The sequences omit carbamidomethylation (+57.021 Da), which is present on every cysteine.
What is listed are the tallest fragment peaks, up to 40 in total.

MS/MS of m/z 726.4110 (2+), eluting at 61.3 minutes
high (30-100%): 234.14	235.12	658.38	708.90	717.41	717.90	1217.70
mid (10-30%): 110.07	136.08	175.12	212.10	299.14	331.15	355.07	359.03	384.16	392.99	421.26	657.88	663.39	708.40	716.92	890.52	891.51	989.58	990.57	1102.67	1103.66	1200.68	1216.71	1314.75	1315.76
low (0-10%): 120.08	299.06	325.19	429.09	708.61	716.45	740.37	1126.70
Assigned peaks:
precursor-NH3++: 717.90
precursor-H2O++: 717.41
b2+: 235.12
y11++ iso1: 658.38
y10+: 1217.70
y11++: 657.88
y9+: 1103.66
immonium H: 110.07
y11+ iso1: 1315.76
b3-H2O+: 331.15
y11+: 1314.75
y7+: 891.51
y10-NH3+: 1200.68
y8+: 990.57
internal PN: 212.10
y5+: 663.39
y1+: 175.12
y3+: 421.26
internal PNL: 325.19
immonium F: 120.08
Top hit: HPNLVN[+0.9840]LIEVFR
Estimated probability: 0.80
Other candidates: HPN[+0.9840]LVNLIEVFR [0.10]
Precursor neutral mass: 1450.807 Da

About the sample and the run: Sample species: Homo sapiens. Cleavage enzyme: trypsin. Ion dissociation was performed by HCD.